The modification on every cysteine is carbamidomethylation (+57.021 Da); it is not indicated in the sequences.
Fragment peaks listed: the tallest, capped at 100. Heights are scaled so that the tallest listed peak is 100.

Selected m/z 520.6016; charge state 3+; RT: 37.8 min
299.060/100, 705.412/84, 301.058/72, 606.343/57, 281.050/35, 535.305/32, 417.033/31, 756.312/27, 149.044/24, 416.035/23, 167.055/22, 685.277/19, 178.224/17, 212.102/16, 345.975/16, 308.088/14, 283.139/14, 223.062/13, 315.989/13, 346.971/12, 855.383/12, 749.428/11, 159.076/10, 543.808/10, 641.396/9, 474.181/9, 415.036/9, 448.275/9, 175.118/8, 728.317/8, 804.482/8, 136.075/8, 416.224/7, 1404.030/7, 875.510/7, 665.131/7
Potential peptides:
1. ASDEAPNAVVASITSK - 99%
Modified residues: none
Formula: C65H110N18O26
Calculated monoisotopic mass: 1558.7839 Da
Error: -0.6 ppm
Share of listed intensity explained: 39%
Bond coverage: 8 of 15
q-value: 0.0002
Interpreted peaks:
  705.41 y_7
  606.34 y_6
  535.31 y_5
  756.31 b_8
  685.28 b_7
  283.14 int. APN
  855.38 b_9
  159.08 b_2
  543.81 y_11^2
  474.18 b_5
  448.28 y_4
  728.32 a_8
  804.48 y_8
  875.51 y_9

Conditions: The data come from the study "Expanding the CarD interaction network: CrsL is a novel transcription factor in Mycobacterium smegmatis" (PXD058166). Sampled organism(s): Mycolicibacterium smegmatis. Conditions of this sample: material: cells; genotype: CarD-FLAG; treatment: anhydrotetracycline induction; dose: 1 ng/mL anhydrotetracycline; time: stationary phase (24 h); medium: Middlebrook 7H9 with 0.2% glycerol and 0.05% Tween 80; extract: anti-FLAG immunoprecipitation eluate. Digestion was done with trypsin. Spectra from Orbitrap Fusion Lumos, fragmentation method HCD.